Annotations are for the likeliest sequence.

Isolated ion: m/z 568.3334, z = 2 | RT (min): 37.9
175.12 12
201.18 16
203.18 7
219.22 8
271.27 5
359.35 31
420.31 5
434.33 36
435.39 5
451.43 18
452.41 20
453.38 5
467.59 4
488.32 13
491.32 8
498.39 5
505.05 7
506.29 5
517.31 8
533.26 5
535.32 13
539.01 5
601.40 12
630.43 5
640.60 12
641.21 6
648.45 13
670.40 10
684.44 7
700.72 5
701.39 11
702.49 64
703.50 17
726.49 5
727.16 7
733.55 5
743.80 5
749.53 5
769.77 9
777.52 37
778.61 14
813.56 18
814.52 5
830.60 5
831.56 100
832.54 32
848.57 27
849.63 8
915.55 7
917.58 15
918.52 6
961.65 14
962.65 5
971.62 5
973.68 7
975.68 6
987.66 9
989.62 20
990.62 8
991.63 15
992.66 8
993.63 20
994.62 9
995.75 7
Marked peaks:
y1: 175.12
y2-NH3: 271.27
y3: 359.35
b1: 434.33
b1 iso1: 435.39
y4: 488.32
b2-H2O: 517.31
b2: 535.32
y5: 601.40
b3-H2O: 630.43
b3: 648.45
y6-H2O: 684.44
y6: 702.49
y6 iso1: 703.50
a4: 749.53
b4: 777.52
b4 iso1: 778.61
b5-H2O: 830.60
b5: 848.57
b5 iso1: 849.63
b6: 961.65
b6 iso1: 962.65
Peptide candidates:
  (+304.21)-ETIEALR | 99%
Modifications: an iTRAQ 8-plex tag on the N-terminus
Formula: C42[13C]7H86N13[15N]O16
Calculated mass: 1134.6551 Da
Precursor mass error: -2.5 ppm
Cleavages seen: 6 of 6
Measured neutral mass: 1134.652 Da

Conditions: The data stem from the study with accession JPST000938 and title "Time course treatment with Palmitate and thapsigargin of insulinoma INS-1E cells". Derived from Rattus rattus. Proteins digested, iTRAQ 8-plex labelled, pooled, fractionated by liquid chromatography (fractions each run separately), analysed by LC-MS/MS on LTQ Orbitrap Velos. Sample details: material: INS-1E insulinoma cells; strain: INS-1E. The peptides come from proteins digested with trypsin. The fragmentation method was CID, and the measurements were made on LTQ Orbitrap Velos. MS2 resolution: low (0.5 m/z tolerance).